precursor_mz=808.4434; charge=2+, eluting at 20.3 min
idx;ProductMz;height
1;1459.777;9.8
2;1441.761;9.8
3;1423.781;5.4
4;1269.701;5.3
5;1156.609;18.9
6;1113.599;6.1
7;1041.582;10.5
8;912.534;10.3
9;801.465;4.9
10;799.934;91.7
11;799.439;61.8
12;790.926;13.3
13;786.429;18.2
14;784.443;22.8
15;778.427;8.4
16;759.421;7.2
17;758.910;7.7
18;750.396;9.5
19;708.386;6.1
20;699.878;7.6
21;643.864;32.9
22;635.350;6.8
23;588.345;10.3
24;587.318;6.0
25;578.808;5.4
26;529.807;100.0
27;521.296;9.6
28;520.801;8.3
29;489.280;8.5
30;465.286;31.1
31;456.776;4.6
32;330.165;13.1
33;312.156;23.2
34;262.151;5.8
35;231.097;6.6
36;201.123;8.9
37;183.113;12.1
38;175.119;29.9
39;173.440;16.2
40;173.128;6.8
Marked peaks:
y1 +R 175.119
y2 +S 262.151
y4 +NL 489.280
y5 +V 588.345
y7 +GR 801.465
y8²⁺ +K 465.286
y9²⁺ +E 529.807
y10²⁺ +D 587.318
y11²⁺ +I 643.864
y12²⁺ +E 708.386
y13²⁺ +T 758.910
b2 +VT 201.123
b3 +E 330.165
b13 1441.761
y7-NH3 784.443
y8-NH3 912.534
y8-NH3²⁺ 456.776
y9-NH3 1041.582
y9-H2O²⁺ 520.801
y9-NH3²⁺ 521.296
y10-NH3 1156.609
y10-NH3²⁺ 578.808
y11-NH3 1269.701
y11-NH3²⁺ 635.350
y12-NH3²⁺ 699.878
y13-NH3²⁺ 750.396
b2-H2O 183.113
b3-H2O 312.156
a2 173.128
p-H2O²⁺ 799.439
p-NH3²⁺ 799.934
internal-TE 231.097
Putative peptide: VTEIDEKGRVNLSR (99%)
Mods: none; Mass error: +2.0 ppm; Share of listed intensity explained: 88%; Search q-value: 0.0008; Protein match: Polyribonucleotide nucleotidyltransferase (pnp, Q18BI4); Protein positions: 678-691; Measured neutral mass: 1614.872 Da

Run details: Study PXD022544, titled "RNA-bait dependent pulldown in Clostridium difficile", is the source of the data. Biological source: Clostridioides difficile 630. The sample: strain: 630; material: cell lysate; extract: RNA-bait pull-down eluate (streptavidin beads). Protein digestion was performed with trypsin. Recorded with HCD fragmentation (instrument: Orbitrap Fusion).